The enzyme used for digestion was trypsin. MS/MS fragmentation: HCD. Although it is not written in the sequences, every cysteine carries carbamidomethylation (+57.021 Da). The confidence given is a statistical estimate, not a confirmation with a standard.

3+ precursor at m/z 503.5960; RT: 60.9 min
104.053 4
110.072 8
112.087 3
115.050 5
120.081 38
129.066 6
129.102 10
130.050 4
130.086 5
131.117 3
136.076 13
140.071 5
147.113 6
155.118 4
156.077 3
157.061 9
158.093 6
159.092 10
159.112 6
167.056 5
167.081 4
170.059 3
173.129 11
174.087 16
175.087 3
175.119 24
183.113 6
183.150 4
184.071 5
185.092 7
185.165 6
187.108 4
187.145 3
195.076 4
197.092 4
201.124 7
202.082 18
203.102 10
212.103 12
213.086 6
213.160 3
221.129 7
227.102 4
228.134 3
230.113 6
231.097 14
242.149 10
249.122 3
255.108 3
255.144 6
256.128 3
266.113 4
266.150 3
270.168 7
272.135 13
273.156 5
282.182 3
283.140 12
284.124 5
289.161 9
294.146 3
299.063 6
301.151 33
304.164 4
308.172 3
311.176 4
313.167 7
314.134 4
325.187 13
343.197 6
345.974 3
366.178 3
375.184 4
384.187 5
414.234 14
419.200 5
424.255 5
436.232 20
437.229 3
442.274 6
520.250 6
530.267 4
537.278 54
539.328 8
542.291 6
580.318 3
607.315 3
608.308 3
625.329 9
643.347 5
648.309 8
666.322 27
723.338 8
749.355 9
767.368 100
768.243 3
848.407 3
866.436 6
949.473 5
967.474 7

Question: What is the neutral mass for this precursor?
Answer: Multiplying (m/z − 1.00728) by 3 gives a neutral mass of 1507.766 Da.

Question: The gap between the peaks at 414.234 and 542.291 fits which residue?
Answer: They sit 128.057 apart, and that matches glutamine (Q) (residue mass 128.059).

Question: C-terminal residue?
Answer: Residue: arginine (R).

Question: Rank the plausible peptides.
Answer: NSVLQTVTETFNR
Match probability: 0.99

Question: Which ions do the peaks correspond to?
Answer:
- 767.368: y6
- 537.278: y4
- 120.081: F immonium
- 301.151: b3
- 666.322: y5
- 175.119: y1
- 436.232: y3
- 202.082: b2
- 174.087: a2
- 231.097: int. TE
- 414.234: b4
- 272.135: y2-NH3
- 325.187: int. LQT-H2O
- 283.140: b3-H2O
- 212.103: int. QT-H2O
- 173.129: int. TV-CO
- 203.102: int. TE-CO
- 242.149: int. LQ
- 289.161: y2
- 749.355: y6-H2O
- 625.329: b6-H2O
- 648.309: y5-H2O
- 201.124: int. TV
- 221.129: int. TF-CO
- 866.436: y7
- 213.086: int. TE-H2O
- 183.113: int. TV-H2O
- 158.093: y1-NH3
- 343.197: int. LQT
- 230.113: int. QT
- 520.250: y4-NH3
- 185.165: int. VL-CO
- 542.291: b5
- 159.112: int. SV-CO
- 184.071: b2-H2O
- 384.187: y6 2+
- 949.473: y8-H2O
- 273.156: a3
- 419.200: y3-NH3
- 284.124: b3-NH3
- 643.347: b6
- 187.108: int. SV
- 375.184: y6-H2O 2+
- 112.087: R-NH3 immonium
- 249.122: int. TF
- 213.160: int. VL

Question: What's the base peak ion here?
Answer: m/z 767.368 is labelled y6, which refers to the last 6 residues (TETFNR), charge 1+.

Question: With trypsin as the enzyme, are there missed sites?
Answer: None were missed.

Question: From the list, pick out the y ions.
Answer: y1, y2, y3, y4, y5, y6 and y7.